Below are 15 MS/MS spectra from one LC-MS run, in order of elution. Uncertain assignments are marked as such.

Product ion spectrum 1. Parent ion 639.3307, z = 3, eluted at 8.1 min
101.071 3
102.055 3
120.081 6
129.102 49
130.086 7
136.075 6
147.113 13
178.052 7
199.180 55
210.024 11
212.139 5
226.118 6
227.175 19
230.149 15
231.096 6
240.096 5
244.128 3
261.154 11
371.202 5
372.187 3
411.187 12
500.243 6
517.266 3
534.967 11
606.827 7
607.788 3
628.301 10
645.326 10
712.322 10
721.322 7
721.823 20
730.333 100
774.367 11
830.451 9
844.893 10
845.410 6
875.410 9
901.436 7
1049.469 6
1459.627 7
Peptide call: ILTKPPTDSSTEQQQNK isolated at M+1
Confidence: 0.99
Modifications: none
Calculated mass: 1913.9694 Da
Neutral mass: 1914.970 Da (M+1 peak)
Peak labels: {"immonium Q": 101.071, "immonium E": 102.055, "y1-H2O": 129.102, "y1-NH3": 130.086, "y1": 147.113, "a2": 199.180, "TK-H2O internal": 212.139, "b2": 227.175, "TK internal": 230.149, "TE internal": 231.096, "y2-NH3": 244.128, "y2": 261.154, "y3-H2O": 371.202, "y3-NH3": 372.187, "PPTD internal": 411.187, "y4-NH3": 500.243, "y4": 517.266, "y5-NH3": 628.301, "y5": 645.326, "y13-H2O^2": 721.322, "y13-NH3^2": 721.823, "y13^2": 730.333, "y6": 774.367, "y15^2": 844.893, "y7": 875.410, "y16^2": 901.436, "y9": 1049.469, "y13": 1459.627}

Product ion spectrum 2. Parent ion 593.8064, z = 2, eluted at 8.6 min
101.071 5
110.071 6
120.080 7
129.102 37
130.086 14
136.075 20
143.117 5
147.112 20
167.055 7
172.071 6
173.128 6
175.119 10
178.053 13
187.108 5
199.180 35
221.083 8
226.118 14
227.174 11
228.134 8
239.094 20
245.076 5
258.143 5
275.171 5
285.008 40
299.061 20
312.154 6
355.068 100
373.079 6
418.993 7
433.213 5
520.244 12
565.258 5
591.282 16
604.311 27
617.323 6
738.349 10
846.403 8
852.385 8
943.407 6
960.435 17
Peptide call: LLNNDN(+0.98)NIQK
Confidence: 0.50
Runners-up: LLNNDNN(+0.98)IQK, probability 0.40
The peaks do not settle the modification site.
Neutral mass: 1185.598 Da
Peak labels under the best match: {"immonium Q": 101.071, "y1-H2O": 129.102, "y1-NH3": 130.086, "y1": 147.112, "a2": 199.180, "b2": 227.174, "y2-NH3": 258.143, "y2": 275.171, "y5": 617.323, "y8-NH3": 943.407, "y8": 960.435}

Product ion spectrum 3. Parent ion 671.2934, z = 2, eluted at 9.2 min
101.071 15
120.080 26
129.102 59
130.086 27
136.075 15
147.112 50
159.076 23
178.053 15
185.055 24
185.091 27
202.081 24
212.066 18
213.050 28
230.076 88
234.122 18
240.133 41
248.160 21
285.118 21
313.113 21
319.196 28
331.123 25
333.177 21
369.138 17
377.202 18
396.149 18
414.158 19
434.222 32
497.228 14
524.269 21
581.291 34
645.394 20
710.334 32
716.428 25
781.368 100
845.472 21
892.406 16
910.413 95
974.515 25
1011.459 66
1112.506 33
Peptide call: DNTTEAEFTE(+57.02)K
Confidence: 0.70
Runners-up: DNTTEAE(+57.02)FTEK, probability 0.05
The peaks do not settle the modification site.
Neutral mass: 1340.572 Da
Peak labels under the best match: {"immonium F": 120.080, "y1-H2O": 129.102, "y1-NH3": 130.086, "y1": 147.112, "a2": 202.081, "b2-H2O": 212.066, "b2-NH3": 213.050, "b2": 230.076, "b3-H2O": 313.113, "b3": 331.123, "y2": 333.177, "b4-H2O": 414.158, "y3": 434.222, "y8-H2O^2": 497.228, "y4": 581.291, "y5": 710.334, "y6": 781.368, "y7-H2O": 892.406, "y7": 910.413, "y8": 1011.459, "y9": 1112.506}

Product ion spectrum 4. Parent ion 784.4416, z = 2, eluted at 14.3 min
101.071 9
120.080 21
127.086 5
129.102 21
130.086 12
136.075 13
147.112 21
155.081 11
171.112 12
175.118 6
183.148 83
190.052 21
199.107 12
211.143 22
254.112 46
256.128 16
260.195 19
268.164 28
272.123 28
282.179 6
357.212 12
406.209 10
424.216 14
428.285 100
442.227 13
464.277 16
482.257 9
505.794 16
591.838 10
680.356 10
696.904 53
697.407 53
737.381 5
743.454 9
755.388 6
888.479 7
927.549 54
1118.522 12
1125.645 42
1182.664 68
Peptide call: SSPIGPTPSTTIPALK isolated at M+1
Confidence: 0.99
Modifications: none
Calculated mass: 1565.8665 Da
Neutral mass: 1566.869 Da (M+1 peak)
Peak labels: {"GP-CO internal": 127.086, "y1-H2O": 129.102, "y1-NH3": 130.086, "y1": 147.112, "GP internal": 155.081, "IG internal": 171.112, "PI-CO internal": 183.148, "PT internal": 199.107, "PI internal": 211.143, "b3-H2O": 254.112, "GPT internal": 256.128, "y2": 260.195, "PIG internal": 268.164, "b3": 272.123, "IPA internal": 282.179, "b5-H2O": 424.216, "y4": 428.285, "b5": 442.227, "y9^2": 464.277, "y10-H2O^2": 505.794, "y12^2": 591.838, "y14^2": 696.904, "y14^2 iso1": 697.407, "b8": 737.381, "y9": 927.549, "y11": 1125.645, "y12": 1182.664}

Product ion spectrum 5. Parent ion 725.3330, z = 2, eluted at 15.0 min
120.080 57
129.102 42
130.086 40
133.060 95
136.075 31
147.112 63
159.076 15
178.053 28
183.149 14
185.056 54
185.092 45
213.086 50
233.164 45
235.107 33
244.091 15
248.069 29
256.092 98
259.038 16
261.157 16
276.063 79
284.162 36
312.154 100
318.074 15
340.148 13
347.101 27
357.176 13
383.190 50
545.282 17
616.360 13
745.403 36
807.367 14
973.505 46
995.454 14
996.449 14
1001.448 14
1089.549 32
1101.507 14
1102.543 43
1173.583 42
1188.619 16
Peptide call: DC(+57.02)AEEVENELIK isolated at M+1
Confidence: 0.99
Modifications: carbamidomethylation on C2
Calculated mass: 1447.6501 Da
Neutral mass: 1448.651 Da (M+1 peak)
Peak labels: {"y1-H2O": 129.102, "y1-NH3": 130.086, "y1": 147.112, "a2": 248.069, "b2": 276.063, "b3": 347.101, "NEL internal": 357.176, "y5": 616.360, "y6": 745.403, "y8": 973.505, "y9": 1102.543, "y10": 1173.583}

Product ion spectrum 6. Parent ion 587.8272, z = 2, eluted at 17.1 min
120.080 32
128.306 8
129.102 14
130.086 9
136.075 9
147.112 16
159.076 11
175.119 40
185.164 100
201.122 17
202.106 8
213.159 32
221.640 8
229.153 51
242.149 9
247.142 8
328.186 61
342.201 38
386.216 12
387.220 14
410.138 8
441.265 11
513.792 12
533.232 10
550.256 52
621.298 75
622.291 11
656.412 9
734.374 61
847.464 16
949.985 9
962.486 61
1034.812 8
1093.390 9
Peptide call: VIDLLAPYS(+27.99)R
Confidence: 0.85
Modifications: formylation on S9
Calculated mass: 1173.6394 Da
Mass error: +0.4 ppm
Neutral mass: 1173.640 Da
Peak labels: {"immonium Y": 136.075, "y1": 175.119, "a2": 185.164, "b2": 213.159, "b3": 328.186, "IDL internal": 342.201, "b4": 441.265, "y4-NH3": 533.232, "y4": 550.256, "y5": 621.298, "y6": 734.374, "y7": 847.464, "y8": 962.486}

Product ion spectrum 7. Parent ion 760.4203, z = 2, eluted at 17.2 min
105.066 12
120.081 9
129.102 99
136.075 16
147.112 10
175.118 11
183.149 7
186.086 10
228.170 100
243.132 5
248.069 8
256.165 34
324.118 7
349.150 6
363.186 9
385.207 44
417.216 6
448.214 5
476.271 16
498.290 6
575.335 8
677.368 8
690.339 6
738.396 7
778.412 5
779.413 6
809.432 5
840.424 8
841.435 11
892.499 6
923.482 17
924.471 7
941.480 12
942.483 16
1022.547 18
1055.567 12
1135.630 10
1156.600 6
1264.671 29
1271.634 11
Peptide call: (+57.02)-VVEIVNAYVLTDK
Confidence: 0.70
Neutral mass: 1518.826 Da
Peak labels: {"a1": 129.102, "immonium Y": 136.075, "y1": 147.112, "NA internal": 186.086, "a2": 228.170, "EI internal": 243.132, "b2": 256.165, "NAY internal": 349.150, "y3": 363.186, "b3": 385.207, "VNAY internal": 448.214, "y4": 476.271, "b4": 498.290, "y5": 575.335, "y6": 738.396, "y7": 809.432, "y8": 923.482, "y9": 1022.547, "y10": 1135.630, "y11": 1264.671}

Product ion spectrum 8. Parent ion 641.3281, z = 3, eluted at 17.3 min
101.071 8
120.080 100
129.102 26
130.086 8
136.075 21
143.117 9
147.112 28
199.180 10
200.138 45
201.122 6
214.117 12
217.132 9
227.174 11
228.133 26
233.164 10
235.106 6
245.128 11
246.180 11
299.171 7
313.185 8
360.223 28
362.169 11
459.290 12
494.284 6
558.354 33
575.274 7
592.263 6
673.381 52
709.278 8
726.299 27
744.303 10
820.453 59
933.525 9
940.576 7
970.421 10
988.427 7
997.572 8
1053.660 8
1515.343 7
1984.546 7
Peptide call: EENNKEPFLFDVVNVK isolated at M+1
Confidence: 0.99
Modifications: none
Calculated mass: 1919.9629 Da
Neutral mass: 1920.962 Da (M+1 peak)
Peak labels: {"immonium F": 120.080, "y1-H2O": 129.102, "y1-NH3": 130.086, "y1": 147.112, "VN internal": 214.117, "PF-CO internal": 217.132, "PF internal": 245.128, "y2": 246.180, "VVN internal": 313.185, "y3": 360.223, "FDV internal": 362.169, "y4": 459.290, "y5": 558.354, "y6": 673.381, "b6-H2O": 726.299, "b6": 744.303, "y7": 820.453, "y8": 933.525, "b8-H2O": 970.421, "b8": 988.427}

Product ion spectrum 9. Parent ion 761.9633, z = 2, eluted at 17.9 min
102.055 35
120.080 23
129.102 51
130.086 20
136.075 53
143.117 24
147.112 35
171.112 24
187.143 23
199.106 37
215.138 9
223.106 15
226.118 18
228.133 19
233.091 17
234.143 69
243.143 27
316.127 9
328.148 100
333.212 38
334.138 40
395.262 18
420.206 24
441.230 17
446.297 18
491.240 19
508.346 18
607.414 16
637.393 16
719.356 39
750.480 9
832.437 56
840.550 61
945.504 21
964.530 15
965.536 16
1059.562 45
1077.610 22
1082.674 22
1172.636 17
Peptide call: (+27.99)-GIEINKPIAIIVSK
Confidence: 0.85
Modifications: formylation on the N-terminus
Calculated mass: 1521.9130 Da
Mass error: -0.6 ppm
Neutral mass: 1521.912 Da
Peak labels: {"immonium E": 102.055, "y1-H2O": 129.102, "y1-NH3": 130.086, "y1": 147.112, "a2": 171.112, "b2": 199.106, "IN internal": 228.133, "y2": 234.143, "NK internal": 243.143, "b3": 328.148, "y3": 333.212, "PIAI internal": 395.262, "b4": 441.230, "y4": 446.297, "PIAII internal": 508.346, "PIAIIV internal": 607.414, "y8": 840.550, "b9": 964.530, "b9 iso1": 965.536, "b10": 1077.610, "y10": 1082.674}

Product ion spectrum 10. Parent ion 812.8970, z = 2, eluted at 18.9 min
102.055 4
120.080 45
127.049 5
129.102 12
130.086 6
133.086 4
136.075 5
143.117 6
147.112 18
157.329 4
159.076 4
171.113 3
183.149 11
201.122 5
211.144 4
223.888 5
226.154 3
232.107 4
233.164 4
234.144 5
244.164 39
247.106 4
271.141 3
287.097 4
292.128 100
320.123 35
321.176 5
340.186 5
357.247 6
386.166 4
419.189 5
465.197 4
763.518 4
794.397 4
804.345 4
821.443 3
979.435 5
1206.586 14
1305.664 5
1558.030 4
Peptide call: (+57.02)-DFVDGNVTTDFIPK
Confidence: 0.25
Runners-up: D(+57.02)FVDGNVTTDFIPK, probability 0.15
The peaks do not settle the modification site.
Neutral mass: 1623.779 Da
Peak labels under the best match: {"immonium F": 120.080, "y1-H2O": 129.102, "y1-NH3": 130.086, "y1": 147.112, "IP-CO internal": 183.149, "VT internal": 201.122, "IP internal": 211.144, "y2-H2O": 226.154, "y2": 244.164, "DGN internal": 287.097, "a2": 292.128, "b2": 320.123, "y3": 357.247, "VDGN internal": 386.166, "b3": 419.189, "TTDF internal": 465.197, "b7": 804.345, "y7": 821.443, "y11": 1206.586, "y12": 1305.664}

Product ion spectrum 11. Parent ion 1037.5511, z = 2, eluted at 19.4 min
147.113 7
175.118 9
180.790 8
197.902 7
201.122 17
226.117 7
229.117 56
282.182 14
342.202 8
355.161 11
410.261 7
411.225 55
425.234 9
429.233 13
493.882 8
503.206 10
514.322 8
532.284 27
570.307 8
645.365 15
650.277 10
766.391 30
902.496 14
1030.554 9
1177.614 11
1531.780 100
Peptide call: VEISLPQEFQGTVISGVNR isolated at M+1
Confidence: 0.99
Modifications: none
Calculated mass: 2072.0902 Da
Neutral mass: 2073.088 Da (M+1 peak)
Peak labels: {"y1": 175.118, "a2": 201.122, "PQ internal": 226.117, "b2": 229.117, "b3": 342.202, "PQE internal": 355.161, "b4-H2O": 411.225, "b4": 429.233, "y5": 532.284, "y6": 645.365, "y14^2": 766.391, "y9": 902.496, "y10": 1030.554, "y11": 1177.614, "y14": 1531.780}

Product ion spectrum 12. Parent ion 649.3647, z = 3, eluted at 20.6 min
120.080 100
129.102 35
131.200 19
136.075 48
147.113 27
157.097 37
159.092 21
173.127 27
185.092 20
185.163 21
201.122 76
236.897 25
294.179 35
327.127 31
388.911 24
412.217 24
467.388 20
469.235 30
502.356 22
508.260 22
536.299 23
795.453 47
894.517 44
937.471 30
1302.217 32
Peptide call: SPPVTNINNLVISSTIFK isolated at M+2
Confidence: 0.90
Modifications: none
Calculated mass: 1943.0728 Da
Neutral mass: 1945.072 Da (M+2 peak)
Peak labels: {"immonium F": 120.080, "y1-H2O": 129.102, "y1": 147.113, "a2": 157.097, "VT-CO internal": 173.127, "b2": 185.092, "VT internal": 201.122, "y2": 294.179, "PVTN internal": 412.217, "y7": 795.453, "y8": 894.517, "b9": 937.471}

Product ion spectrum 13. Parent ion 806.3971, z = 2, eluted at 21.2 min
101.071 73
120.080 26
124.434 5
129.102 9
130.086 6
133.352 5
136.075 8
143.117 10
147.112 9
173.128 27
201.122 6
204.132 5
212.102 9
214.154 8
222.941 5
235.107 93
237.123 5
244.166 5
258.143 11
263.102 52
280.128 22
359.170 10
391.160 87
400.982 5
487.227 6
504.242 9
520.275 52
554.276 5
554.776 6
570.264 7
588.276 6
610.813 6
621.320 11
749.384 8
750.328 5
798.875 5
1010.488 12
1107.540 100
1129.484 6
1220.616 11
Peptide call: DFQLPNFQTPFEK isolated at M+1
Confidence: 0.99
Modifications: none
Calculated mass: 1609.7777 Da
Neutral mass: 1610.780 Da (M+1 peak)
Peak labels: {"immonium Q": 101.071, "immonium F": 120.080, "y1-H2O": 129.102, "y1-NH3": 130.086, "y1": 147.112, "PN internal": 212.102, "a2": 235.107, "y2-H2O": 258.143, "b2": 263.102, "PNF internal": 359.170, "b3": 391.160, "PNFQ internal": 487.227, "b4": 504.242, "y4": 520.275, "y9^2": 554.276, "y9^2 iso1": 554.776, "PNFQT internal": 588.276, "y10^2": 610.813, "y5": 621.320, "y6": 749.384, "y8": 1010.488, "y9": 1107.540, "y10": 1220.616}

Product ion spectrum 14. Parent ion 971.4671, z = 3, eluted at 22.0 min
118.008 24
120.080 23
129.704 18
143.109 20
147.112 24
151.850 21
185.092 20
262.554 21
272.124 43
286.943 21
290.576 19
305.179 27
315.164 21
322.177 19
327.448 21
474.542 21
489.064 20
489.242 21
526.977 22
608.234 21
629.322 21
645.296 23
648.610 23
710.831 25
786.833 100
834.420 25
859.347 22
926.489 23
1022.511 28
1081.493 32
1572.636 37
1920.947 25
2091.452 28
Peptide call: DGVLGVGGNLLSGSIPSC(+57.02)FSC(+57.02)SGANSIGTK isolated at M+1
Confidence: 0.50
Runners-up: DGVLGVGGN(+0.98)LLSGSIPSC(+57.02)FSC(+57.02)SGANSIGTK, probability 0.05
A deamidated peptide is hard to tell from a heavier isotope of the unmodified one.
Neutral mass: 2911.379 Da (M+1 peak)
Peak labels under the best match: {"immonium F": 120.080, "y1": 147.112, "b3": 272.124, "y3": 305.179, "NSI internal": 315.164, "y15^2": 786.833, "y9": 834.420, "y11": 1081.493}

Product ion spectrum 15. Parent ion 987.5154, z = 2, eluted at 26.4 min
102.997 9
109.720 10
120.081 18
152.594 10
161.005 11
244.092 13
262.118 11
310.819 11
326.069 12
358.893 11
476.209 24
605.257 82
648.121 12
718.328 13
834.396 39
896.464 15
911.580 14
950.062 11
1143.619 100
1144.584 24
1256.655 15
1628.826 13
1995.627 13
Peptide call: (+27.99)-SVFNELIPVLPEC(+57.02)SITK
Confidence: 0.35
Neutral mass: 1973.016 Da
Peak labels: {"immonium F": 120.081, "NE internal": 244.092, "FN internal": 262.118, "b4": 476.209, "b5": 605.257, "b6": 718.328, "y7": 834.396, "y10": 1143.619}

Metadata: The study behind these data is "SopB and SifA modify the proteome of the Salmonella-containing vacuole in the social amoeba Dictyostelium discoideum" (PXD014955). Species listed for the study: Dictyostelium discoideum and Salmonella enterica subsp. enterica serovar Typhimurium str. 14028S. Sample conditions: fraction: gel slice 4. The sample was digested using trypsin. Spectra were recorded on Q Exactive using HCD fragmentation.